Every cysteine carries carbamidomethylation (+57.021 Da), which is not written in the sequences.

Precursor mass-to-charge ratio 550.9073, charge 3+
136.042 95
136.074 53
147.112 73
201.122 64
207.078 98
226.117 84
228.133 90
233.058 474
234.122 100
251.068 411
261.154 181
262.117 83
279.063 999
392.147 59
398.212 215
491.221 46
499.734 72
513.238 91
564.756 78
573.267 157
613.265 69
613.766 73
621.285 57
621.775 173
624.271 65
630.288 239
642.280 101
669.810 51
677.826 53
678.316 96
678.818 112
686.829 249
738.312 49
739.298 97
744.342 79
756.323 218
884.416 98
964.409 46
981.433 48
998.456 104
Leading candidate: M[+31.9898]DLNFNKNEDHNK - 0.90
Modified residues: dioxidation on M1; Elemental formula: C67H103N21O26S; Monoisotopic mass: 1649.7104 Da; Error: -6.2 ppm; Share of listed intensity explained: 82%; Bonds covered: 12 of 12; Protein: Propionyl-CoA carboxylase (Fjoh_2546, A5FGV0); Residues: 1-13; Stretches of unproven order: none
Labelled peaks:
147.112	y1
261.154	y2
398.212	y3
513.238	y4
642.280	y5
756.323	y6
884.416	y7
998.456	y8
499.734	y8^2
573.267	y9^2
630.288	y10^2
686.829	y11^2
744.342	y12^2
279.063	b2
392.147	b3
624.271	y5-H2O
738.312	y6-H2O
739.298	y6-NH3
981.433	y8-NH3
491.221	y8-NH3^2
564.756	y9-NH3^2
621.285	y10-H2O^2
621.775	y10-NH3^2
677.826	y11-H2O^2
678.316	y11-NH3^2
136.042	a1
251.068	a2
228.133	LN internal
234.122	NF-CO internal
262.117	NF internal
678.818	y11-NH3^2 isotope

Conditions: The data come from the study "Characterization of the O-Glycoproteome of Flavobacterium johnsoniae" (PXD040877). Sample species: Flavobacterium johnsoniae UW101. Sample details: strain: UW101; material: soluble fraction; extract: SDS-PAGE gel bands, trypsin digest. enzyme=trypsin. Acquisition was done on Orbitrap Fusion Lumos.